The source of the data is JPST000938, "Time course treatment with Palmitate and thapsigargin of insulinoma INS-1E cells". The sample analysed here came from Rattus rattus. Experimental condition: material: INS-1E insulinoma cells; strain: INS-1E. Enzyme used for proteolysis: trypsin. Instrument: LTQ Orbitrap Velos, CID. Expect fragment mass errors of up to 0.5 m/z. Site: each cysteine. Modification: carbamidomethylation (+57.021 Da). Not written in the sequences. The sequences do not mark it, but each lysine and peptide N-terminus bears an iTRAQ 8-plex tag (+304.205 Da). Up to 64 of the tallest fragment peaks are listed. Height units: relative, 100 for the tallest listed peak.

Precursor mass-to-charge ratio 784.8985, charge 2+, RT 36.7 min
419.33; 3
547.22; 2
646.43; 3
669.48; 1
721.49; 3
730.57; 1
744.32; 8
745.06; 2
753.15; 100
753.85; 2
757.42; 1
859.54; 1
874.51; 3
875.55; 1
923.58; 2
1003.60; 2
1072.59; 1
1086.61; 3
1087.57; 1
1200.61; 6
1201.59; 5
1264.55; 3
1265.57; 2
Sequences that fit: {"NM(+15.99)EVEVAATER": 0.90}
Monoisotopic mass: 1567.7819 Da | Precursor neutral mass: 1567.782 Da
Fragment ions:
b1	419.33
y6	646.43
y7-H2O	757.42
y8	874.51
y8 isotope	875.55
b5	923.58
y9	1003.60